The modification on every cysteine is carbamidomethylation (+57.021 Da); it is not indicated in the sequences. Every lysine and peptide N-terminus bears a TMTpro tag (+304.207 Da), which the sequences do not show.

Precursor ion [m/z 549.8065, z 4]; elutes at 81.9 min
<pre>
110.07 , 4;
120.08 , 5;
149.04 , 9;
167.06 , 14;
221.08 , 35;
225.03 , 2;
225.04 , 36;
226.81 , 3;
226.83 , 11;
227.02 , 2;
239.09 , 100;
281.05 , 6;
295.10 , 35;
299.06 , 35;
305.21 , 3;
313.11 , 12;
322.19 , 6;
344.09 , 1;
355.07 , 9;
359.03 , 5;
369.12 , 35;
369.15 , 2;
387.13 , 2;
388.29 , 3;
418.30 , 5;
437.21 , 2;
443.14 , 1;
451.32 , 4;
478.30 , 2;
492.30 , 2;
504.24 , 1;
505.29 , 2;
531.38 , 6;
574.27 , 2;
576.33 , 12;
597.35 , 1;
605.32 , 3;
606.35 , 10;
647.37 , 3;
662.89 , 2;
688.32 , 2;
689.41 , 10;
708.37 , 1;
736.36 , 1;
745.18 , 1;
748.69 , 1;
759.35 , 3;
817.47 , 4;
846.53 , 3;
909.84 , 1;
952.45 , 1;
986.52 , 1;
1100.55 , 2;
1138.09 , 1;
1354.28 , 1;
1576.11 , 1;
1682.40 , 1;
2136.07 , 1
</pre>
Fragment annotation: 110.07 = imm(H), 120.08 = imm(F), 305.21 = tag ion, 322.19 = y2, 418.30 = b1, 437.21 = y3, 492.30 = b6^2, 531.38 = b2, 574.27 = y4, 597.35 = b8-H2O^2, 606.35 = b8^2, 662.89 = b9^2, 688.32 = y5, 759.35 = y6, 846.53 = b5, 1100.55 = y9
Interpretation: LIISDHLDLLANHDFR
Match confidence: strong
PTMs: only the fixed ones; Calculated monoisotopic mass: 2195.2023 Da; Intensity explained: 12%; Neutral mass: 2195.197 Da

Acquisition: Protease used: trypsin. Instrument of acquisition: Orbitrap Fusion Lumos.